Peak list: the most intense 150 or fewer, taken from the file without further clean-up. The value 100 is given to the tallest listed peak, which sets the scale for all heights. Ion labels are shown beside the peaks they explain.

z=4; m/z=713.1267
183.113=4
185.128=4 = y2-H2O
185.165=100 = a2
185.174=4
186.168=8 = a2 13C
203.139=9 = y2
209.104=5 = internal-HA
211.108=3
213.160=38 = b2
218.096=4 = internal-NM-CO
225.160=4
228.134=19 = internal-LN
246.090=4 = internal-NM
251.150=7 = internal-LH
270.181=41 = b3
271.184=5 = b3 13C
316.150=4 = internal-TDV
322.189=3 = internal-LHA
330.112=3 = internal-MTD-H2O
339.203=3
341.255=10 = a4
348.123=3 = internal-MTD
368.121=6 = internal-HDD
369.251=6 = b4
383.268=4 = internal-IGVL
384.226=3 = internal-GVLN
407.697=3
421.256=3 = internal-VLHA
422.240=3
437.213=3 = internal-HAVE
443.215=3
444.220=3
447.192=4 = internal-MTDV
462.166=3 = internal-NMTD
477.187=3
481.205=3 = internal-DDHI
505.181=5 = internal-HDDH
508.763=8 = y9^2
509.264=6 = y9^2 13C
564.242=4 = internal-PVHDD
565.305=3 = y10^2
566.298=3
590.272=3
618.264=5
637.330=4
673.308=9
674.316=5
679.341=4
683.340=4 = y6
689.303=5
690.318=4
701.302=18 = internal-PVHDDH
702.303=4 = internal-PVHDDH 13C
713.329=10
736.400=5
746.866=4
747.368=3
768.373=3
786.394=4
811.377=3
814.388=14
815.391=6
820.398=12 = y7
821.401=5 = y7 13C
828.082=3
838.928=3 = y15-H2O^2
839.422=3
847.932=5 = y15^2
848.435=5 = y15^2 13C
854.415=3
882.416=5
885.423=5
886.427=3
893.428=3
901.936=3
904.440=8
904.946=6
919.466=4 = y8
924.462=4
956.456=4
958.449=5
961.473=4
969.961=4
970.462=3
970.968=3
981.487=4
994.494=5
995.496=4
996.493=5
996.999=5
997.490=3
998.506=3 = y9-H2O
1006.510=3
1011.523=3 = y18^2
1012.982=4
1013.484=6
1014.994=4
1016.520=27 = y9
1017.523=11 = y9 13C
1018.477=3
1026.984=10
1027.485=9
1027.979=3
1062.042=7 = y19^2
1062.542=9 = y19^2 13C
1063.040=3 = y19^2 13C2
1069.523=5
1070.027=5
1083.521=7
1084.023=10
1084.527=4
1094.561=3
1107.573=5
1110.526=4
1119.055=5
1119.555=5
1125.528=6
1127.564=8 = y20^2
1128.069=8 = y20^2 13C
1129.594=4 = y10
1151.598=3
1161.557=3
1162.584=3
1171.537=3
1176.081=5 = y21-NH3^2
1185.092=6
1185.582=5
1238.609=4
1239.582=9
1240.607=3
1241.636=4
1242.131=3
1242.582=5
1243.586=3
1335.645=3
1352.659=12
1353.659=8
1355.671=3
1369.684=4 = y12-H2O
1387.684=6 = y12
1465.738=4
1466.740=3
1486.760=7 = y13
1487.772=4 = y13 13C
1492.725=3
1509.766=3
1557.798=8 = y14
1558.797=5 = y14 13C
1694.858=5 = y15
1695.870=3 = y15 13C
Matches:
- VIGVLNMTDVLHAVEELPVHDDHIAL, 0.99
Modifications: none | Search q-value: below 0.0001 | From protein: CBS domain protein (CT2044, Q8KAV7) | Order taken from the database: V1-I2, L5-N6, D9-L11, D21-I24, A25-L26

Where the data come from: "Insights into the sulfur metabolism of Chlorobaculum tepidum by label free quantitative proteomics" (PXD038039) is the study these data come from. The sample was prepared from Chlorobaculum tepidum TLS. The sample: material: whole cell lysate; time: 20 hours post incubation. Proteins were digested with trypsin. The fragmentation method was HCD.